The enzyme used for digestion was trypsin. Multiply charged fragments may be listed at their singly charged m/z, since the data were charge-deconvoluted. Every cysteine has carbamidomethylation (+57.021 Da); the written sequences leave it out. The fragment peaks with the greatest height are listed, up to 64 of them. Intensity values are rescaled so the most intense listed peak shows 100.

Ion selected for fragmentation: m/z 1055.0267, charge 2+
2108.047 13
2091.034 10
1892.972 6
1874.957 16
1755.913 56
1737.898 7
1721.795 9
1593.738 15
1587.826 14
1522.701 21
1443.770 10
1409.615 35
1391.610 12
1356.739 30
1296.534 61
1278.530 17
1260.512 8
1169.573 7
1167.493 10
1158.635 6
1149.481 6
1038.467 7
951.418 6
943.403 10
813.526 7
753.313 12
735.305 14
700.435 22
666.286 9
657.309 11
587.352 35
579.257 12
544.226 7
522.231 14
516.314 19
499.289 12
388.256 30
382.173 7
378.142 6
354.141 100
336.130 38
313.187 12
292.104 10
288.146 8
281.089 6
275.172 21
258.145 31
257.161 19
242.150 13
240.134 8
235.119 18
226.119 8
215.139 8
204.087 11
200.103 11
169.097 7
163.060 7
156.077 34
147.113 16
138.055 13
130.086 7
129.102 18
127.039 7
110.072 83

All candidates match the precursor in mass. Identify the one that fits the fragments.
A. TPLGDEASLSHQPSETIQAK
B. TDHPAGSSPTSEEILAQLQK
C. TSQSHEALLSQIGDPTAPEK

B - TDHPAGSSPTSEEILAQLQK.

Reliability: 99%
Fragment assignments:
110.072 → immonium H
129.102 → y1-H2O
130.086 → y1-NH3
147.113 → y1
169.097 → int. PA
200.103 → int. AQ
226.119 → int. PAG
235.119 → int. HP
242.150 → int. QL
257.161 → y2-H2O
258.145 → y2-NH3
275.172 → y2
313.187 → int. LAQ
336.130 → b3-H2O
354.141 → b3
388.256 → y3
499.289 → y4-NH3
516.314 → y4
522.231 → b5
544.226 → int. PTSEE
579.257 → b6
587.352 → y5
657.309 → int. PTSEEI
666.286 → b7
700.435 → y6
735.305 → b8-H2O
753.313 → b8
813.526 → y7
951.418 → b10
1149.481 → b12-H2O
1158.635 → y10
1167.493 → b12
1278.530 → b13-H2O
1296.534 → b13
1356.739 → y12
1391.610 → b14-H2O
1409.615 → b14
1443.770 → y13
1522.701 → b15
1587.826 → y15
1593.738 → b16
1721.795 → b17
1737.898 → y17-H2O
1755.913 → y17
1874.957 → y18-H2O
1892.972 → y18